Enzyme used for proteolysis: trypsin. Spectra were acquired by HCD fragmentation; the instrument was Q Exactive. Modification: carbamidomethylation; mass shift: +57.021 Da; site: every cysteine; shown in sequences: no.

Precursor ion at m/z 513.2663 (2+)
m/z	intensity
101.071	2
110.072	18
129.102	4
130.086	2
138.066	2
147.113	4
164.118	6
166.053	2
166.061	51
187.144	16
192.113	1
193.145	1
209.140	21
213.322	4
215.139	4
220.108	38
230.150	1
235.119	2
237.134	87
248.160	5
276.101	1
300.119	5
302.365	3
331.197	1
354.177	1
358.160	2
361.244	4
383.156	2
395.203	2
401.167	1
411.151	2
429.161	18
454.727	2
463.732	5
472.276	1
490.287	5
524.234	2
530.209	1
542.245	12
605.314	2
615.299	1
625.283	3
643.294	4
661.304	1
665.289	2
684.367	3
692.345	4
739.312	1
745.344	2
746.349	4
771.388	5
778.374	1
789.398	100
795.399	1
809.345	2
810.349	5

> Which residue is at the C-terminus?
K (lysine).

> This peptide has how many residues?
It contains 9 residues.

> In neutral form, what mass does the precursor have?
1024.518 Da = 2 × (m/z − 1.00728).

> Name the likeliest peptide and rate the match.
#1 VHPSDEITK (confidence 99%)

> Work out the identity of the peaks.
- imm H, 110.072
- y1-H2O, 129.102
- y1-NH3, 130.086
- y1, 147.113
- int(IT-CO), 187.144
- a2, 209.140
- int(IT), 215.139
- y2-H2O, 230.150
- int(HP), 235.119
- b2, 237.134
- y2, 248.160
- int(PSD), 300.119
- int(DEI), 358.160
- y3, 361.244
- y7²⁺, 395.203
- int(PSDE), 429.161
- y8-H2O²⁺, 454.727
- y8²⁺, 463.732
- y4-H2O, 472.276
- y4, 490.287
- int(PSDEI), 542.245
- y5, 605.314
- int(PSDEIT), 643.294
- b6, 665.289
- y6, 692.345
- y7-H2O, 771.388
- b7, 778.374
- y7, 789.398

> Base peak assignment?
Assignment for m/z 789.398: y7, i.e. the last 7 residues (PSDEITK), charge 1+.

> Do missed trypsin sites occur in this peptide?
None were missed.

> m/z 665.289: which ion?
The signal at m/z 665.289 is annotated b6: the first 6 residues (VHPSDE), charge 1+.